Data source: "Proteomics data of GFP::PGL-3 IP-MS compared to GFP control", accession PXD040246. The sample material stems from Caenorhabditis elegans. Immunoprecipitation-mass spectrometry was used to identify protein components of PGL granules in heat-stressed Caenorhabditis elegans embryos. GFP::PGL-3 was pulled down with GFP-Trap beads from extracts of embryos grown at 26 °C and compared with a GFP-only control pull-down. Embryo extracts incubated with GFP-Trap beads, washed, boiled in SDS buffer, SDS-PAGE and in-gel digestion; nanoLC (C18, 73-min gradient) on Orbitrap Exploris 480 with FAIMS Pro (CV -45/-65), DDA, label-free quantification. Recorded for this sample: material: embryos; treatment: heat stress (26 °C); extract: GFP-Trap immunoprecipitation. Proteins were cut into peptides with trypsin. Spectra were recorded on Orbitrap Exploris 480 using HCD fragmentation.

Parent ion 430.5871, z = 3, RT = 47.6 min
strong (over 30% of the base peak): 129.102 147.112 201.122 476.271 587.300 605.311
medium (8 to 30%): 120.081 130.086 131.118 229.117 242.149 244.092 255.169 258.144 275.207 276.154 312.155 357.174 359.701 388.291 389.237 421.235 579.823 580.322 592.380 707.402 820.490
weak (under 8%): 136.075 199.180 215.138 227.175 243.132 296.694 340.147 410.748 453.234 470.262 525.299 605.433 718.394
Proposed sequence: LQDILDGFIKK 0.99
Modifications: none
Molecular formula: C60H100N14O17
Calculated monoisotopic mass: 1288.7391 Da
Precursor error: +0.3 ppm
Intensity explained: 44%
Backbone bonds with an ion: 8 of 10
Protein: Eukaryotic translation initiation factor 5 (C37C3.2, Q22918)
Fragment annotation:
| m/z | ion |
|---|---|
| 129.102 | y1-H2O |
| 147.112 | y1 |
| 820.490 | y7 |
| 707.402 | y6 |
| 120.081 | immonium F |
| 592.380 | y5 |
| 357.174 | b3 |
| 130.086 | y1-NH3 |
| 275.207 | y2 |
| 580.322 | y10-NH3^2 |
| 388.291 | y3 |
| 242.149 | b2 |
| 579.823 | y10-H2O^2 |
| 410.748 | y7^2 |
| 453.234 | b4-NH3 |
| 296.694 | y5^2 |
| 470.262 | b4 |
| 340.147 | b3-NH3 |